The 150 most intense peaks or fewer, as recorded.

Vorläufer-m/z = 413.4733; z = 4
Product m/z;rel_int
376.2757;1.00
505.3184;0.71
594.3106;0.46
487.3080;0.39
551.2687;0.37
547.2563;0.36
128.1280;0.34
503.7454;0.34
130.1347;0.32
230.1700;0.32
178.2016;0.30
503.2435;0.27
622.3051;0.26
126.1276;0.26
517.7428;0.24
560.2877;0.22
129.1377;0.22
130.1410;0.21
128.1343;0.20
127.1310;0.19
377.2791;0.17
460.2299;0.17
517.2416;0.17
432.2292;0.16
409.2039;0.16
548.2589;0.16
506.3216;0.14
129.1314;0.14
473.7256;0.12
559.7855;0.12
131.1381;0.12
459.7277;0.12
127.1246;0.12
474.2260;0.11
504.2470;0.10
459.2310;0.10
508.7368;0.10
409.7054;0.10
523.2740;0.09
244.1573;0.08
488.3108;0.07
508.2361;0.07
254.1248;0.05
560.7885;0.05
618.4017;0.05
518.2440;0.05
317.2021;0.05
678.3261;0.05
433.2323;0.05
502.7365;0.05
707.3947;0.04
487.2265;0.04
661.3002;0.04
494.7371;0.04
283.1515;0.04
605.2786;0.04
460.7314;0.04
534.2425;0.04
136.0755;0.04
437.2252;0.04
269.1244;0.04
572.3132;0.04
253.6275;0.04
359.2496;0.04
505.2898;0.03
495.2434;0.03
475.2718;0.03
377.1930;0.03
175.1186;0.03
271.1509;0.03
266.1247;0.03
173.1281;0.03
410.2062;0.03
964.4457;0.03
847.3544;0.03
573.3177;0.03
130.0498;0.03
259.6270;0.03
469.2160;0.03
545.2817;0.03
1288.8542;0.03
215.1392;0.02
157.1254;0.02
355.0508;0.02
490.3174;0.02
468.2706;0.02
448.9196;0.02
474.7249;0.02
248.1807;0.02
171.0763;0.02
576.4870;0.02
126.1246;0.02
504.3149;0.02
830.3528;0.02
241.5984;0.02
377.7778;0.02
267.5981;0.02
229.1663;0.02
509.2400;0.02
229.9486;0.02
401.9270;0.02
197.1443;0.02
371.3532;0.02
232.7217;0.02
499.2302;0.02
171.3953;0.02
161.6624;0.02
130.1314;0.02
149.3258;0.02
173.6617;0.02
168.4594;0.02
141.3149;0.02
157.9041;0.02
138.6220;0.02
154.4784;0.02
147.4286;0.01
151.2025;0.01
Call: [TMT6plex]-SDDNRESLEK[TMT6plex]
Probability correct: 99%
Mods: a TMT 6/10/11-plex tag on the N-terminus and a TMT 6/10/11-plex tag on K10
Share of listed intensity explained: 57%
Backbone bonds with an ion: 9 of 9
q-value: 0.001
Source protein: UMP-CMP kinase (Cmpk1, Q9DBP5)
Protein's organism: Mus musculus
Neutral mass: 1649.864 Da
Residues the ladder does not order: none
Fragment annotation:
  376.28 y1
  505.32 y2
  618.40 y3
  317.20 b1
  432.23 b2
  547.26 b3
  661.30 b4
  409.20 b5^2+
  473.73 b6^2+
  517.24 b7^2+
  359.25 y1-17
  487.31 y2-18
  244.16 y2-18^2+
  508.24 b7-18^2+
  271.15 internal NR
  487.23 internal NRES
  230.17 intact tag
  126.12 reporter ion
  126.13 reporter ion
  127.12 reporter ion
  127.13 reporter ion
  128.13 reporter ion
  128.13 reporter ion
  129.13 reporter ion
  129.14 reporter ion
  130.13 reporter ion
  130.13 reporter ion
  130.14 reporter ion
  131.14 reporter ion
  377.28 y1 isotope
  409.71 b5^2+ isotope
  410.21 b5^2+ 2nd isotope
  433.23 b2 isotope
  474.23 b6^2+ isotope
  474.72 b6^2+ 2nd isotope
  488.31 y2-18 isotope
  506.32 y2 isotope
  548.26 b3 isotope

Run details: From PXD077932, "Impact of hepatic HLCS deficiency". The sample comes from Mus musculus. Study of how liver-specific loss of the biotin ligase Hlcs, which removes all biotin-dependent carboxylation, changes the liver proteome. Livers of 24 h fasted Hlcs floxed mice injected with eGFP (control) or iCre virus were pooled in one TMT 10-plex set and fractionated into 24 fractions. Conditions of this sample: run type: fraction series; material: liver; genotype: Hlcs floxed; time: 24 h fasted; tmt mix: eGFP-injected control and iCre-injected Hlcs liver knockout; fraction: 9. Protein cleavage by trypsin. Recorded with HCD fragmentation (instrument: Orbitrap Fusion Lumos).